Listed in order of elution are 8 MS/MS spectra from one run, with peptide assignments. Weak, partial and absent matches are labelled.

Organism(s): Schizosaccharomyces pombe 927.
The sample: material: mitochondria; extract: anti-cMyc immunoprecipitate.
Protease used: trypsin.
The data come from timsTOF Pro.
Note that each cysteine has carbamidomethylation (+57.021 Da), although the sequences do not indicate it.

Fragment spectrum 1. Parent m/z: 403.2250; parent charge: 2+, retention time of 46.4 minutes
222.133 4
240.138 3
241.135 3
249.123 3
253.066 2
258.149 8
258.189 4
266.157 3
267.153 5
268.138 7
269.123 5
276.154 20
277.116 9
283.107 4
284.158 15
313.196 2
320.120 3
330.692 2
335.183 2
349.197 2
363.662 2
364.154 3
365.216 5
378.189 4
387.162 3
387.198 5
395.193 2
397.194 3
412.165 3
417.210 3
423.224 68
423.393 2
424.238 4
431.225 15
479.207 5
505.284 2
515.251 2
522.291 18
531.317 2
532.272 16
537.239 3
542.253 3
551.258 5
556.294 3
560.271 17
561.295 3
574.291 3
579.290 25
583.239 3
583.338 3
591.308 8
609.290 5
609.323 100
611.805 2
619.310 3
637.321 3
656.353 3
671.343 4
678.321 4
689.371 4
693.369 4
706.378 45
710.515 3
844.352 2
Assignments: 276.15 (y2 +EK), 423.22 (y3 +F), 522.29 (y4 +V), 609.32 (y5 +S), 706.38 (y6 +P), 284.16 (b3 +VPS), 258.15 (y2-H2O), 591.31 (y5-H2O), 365.22 (b4-H2O), 249.12 (internal-FE-CO), 277.12 (internal-FE), 431.23 (internal-PSVF), 560.27 (internal-PSVFE)
Best match: VPSVFEK
How sure: almost certain, 99%
Other possibilities: none
Matched intensity: 62% | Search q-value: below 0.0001

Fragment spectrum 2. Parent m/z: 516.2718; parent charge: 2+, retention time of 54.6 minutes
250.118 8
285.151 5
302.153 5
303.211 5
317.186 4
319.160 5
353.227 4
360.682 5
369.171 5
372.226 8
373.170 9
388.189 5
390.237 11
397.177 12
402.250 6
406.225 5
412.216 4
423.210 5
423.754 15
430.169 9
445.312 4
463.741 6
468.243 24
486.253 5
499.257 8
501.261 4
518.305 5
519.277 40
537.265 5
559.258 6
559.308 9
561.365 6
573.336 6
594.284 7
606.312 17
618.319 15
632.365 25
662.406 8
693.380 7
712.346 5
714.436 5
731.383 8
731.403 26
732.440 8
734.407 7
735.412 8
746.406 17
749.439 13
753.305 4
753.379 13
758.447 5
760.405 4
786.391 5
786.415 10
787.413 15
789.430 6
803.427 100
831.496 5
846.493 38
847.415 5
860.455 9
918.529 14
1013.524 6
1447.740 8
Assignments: 390.24 (y4), 519.28 (y5 +E), 632.37 (y6 +L), 746.41 (y7 +N), 803.43 (y8 +G), 372.23 (y4-H2O), 501.26 (y5-H2O), 786.39 (y8-NH3), 373.17 (internal-ESGV)
Best match: DLGNLESGVK
How sure: almost certain, 99%
Other possibilities: none
Matched intensity: 32% | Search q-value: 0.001

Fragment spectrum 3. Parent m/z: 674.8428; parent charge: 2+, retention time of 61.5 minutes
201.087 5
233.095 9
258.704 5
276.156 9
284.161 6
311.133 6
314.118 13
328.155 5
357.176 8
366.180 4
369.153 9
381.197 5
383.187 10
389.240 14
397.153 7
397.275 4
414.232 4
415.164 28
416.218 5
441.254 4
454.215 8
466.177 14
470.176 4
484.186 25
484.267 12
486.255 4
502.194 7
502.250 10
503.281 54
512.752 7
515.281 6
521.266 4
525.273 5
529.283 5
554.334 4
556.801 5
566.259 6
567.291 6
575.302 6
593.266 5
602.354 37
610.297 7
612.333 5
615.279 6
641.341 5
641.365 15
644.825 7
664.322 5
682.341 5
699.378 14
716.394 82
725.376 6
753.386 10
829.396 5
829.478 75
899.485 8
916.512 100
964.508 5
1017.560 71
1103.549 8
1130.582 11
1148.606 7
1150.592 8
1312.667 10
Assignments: 276.16 (y2 +EK), 389.24 (y3 +L), 503.28 (y4 +N), 602.35 (y5 +V), 716.39 (y6 +N), 829.48 (y7 +L), 916.51 (y8 +S), 1017.56 (y9 +T), 1148.61 (y10 +M), 201.09 (b2 +EA), 486.26 (y4-NH3), 899.49 (y8-NH3), 1130.58 (y10-H2O), 314.12 (b3-H2O), 415.16 (b4-H2O), 502.19 (b5-H2O), 615.28 (b6-H2O), 233.10 (internal-MT), 357.18 (internal-NLE), 414.23 (internal-SLNV)
Best match: EAMTSLNVNLEK
How sure: almost certain, 99%
Other possibilities: none
Matched intensity: 63% | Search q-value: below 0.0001

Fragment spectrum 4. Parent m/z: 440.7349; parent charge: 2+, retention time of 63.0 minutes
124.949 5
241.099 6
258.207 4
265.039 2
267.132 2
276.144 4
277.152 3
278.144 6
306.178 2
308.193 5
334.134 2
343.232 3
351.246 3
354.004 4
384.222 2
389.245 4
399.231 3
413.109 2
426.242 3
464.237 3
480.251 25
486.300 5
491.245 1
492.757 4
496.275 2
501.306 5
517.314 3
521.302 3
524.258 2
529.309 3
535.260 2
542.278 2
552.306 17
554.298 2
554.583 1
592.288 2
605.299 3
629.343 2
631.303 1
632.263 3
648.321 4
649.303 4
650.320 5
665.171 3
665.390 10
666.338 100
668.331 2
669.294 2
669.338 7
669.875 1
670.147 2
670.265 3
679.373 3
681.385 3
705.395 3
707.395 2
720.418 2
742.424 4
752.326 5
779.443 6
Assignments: 480.25 (y4), 666.34 (y5 +W), 648.32 (y5-H2O), 649.30 (y5-NH3)
Best match: TIWAFSR
How sure: more likely than not, 65%
Other possibilities: none

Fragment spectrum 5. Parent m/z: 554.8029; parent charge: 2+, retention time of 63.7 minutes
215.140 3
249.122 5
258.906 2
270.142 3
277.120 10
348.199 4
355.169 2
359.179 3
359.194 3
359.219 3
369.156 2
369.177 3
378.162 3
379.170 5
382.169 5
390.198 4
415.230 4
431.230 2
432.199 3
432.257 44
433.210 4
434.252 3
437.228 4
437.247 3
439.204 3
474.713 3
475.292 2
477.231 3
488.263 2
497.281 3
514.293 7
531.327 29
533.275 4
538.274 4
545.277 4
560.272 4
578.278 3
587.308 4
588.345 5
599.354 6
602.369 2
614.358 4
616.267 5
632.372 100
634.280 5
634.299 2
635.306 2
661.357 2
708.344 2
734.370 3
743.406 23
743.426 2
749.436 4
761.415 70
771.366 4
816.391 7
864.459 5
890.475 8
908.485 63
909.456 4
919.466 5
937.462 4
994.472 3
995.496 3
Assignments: 432.26 (y4), 531.33 (y5 +V), 632.37 (y6 +T), 761.42 (y7 +E), 908.49 (y8 +F), 477.23 (b4), 578.28 (b5 +T), 734.37 (b7 +VG), 415.23 (y4-NH3), 514.29 (y5-NH3), 614.36 (y6-H2O), 743.41 (y7-H2O), 890.48 (y8-H2O), 560.27 (b5-H2O), 249.12 (internal-FE-CO), 277.12 (internal-FE), 359.19 (internal-TVGT)
Best match: SLFETVGTVR
How sure: almost certain, 99%
Other possibilities: none
Matched intensity: 70% | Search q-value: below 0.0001

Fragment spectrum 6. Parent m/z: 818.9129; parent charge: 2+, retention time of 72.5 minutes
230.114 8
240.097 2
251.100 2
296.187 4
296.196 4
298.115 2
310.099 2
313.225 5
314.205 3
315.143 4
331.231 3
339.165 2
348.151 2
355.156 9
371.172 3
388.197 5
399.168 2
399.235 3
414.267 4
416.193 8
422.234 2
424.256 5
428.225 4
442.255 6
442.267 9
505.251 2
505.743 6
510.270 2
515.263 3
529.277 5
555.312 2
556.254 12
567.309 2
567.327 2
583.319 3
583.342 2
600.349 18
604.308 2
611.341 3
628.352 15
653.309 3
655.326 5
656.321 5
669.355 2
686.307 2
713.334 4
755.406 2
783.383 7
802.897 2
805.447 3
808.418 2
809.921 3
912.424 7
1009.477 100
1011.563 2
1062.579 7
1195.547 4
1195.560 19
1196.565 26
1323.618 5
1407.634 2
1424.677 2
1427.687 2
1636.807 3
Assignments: 556.25 (y4), 655.33 (y5 +V), 783.38 (y6 +Q), 912.42 (y7 +E), 1009.48 (y8 +P), 505.25 (y8++), 1195.56 (y9 +W), 1323.62 (y10 +Q), 1424.68 (y11 +T), 314.21 (b3 +IVT), 442.27 (b4 +Q), 628.35 (b5 +W), 653.31 (y10-H2O++), 1407.63 (y11-NH3), 296.20 (b3-H2O), 424.26 (b4-H2O), 600.35 (a5), 809.92 (p-H2O++), 230.11 (internal-TQ), 416.19 (internal-TQW), 515.26 (internal-VTQW), 1196.57 (y9 M+1)
Best match: IVTQWPEQVSYMR
How sure: almost certain, 99%
Other possibilities: none
Matched intensity: 66% | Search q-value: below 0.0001

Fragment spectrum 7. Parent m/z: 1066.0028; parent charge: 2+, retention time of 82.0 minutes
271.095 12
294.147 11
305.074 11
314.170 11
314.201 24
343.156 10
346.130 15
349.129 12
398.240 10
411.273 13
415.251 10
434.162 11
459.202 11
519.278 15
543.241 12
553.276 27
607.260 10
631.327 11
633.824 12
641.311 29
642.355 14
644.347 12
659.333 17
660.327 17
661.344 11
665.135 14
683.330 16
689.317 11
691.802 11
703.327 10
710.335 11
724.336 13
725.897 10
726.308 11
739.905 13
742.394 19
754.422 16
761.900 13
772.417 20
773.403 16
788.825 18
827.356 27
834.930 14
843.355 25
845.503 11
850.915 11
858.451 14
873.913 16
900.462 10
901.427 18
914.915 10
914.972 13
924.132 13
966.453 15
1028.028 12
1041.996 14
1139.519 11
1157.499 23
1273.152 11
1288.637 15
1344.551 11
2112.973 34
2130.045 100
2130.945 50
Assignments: 683.33 (y6), 843.36 (y7 +C), 1157.50 (y10 +SQV), 415.25 (b4), 659.33 (b6 +ED), 772.42 (b7 +I), 1288.64 (b12), 1139.52 (y10-H2O), 641.31 (b6-H2O)
Best match: SLLTEDIMASQVCNGM[+15.9949]FAK
How sure: highly likely, 90%
Other possibilities: none
Matched intensity: 16% | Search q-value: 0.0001

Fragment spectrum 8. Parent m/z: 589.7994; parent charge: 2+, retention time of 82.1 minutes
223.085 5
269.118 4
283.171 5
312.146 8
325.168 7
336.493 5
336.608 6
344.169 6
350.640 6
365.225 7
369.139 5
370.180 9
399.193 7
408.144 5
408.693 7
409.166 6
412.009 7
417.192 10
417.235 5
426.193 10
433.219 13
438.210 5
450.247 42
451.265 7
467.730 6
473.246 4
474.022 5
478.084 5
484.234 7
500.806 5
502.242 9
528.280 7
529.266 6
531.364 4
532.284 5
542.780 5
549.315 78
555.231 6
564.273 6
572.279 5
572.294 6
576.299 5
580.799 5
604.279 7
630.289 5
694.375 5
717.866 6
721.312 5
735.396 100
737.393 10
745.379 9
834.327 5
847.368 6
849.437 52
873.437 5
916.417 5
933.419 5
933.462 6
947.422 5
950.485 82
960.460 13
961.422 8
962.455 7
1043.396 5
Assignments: 450.25 (y3 +FQR), 549.32 (y4 +V), 735.40 (y5 +W), 849.44 (y6 +N), 950.49 (y7 +T), 532.28 (y8++ +L), 630.29 (b5), 433.22 (y3-NH3), 933.46 (y7-NH3), 580.80 (p-H2O++)
Best match: DLTNWVFQR
How sure: almost certain, 99%
Other possibilities: none
Matched intensity: 53% | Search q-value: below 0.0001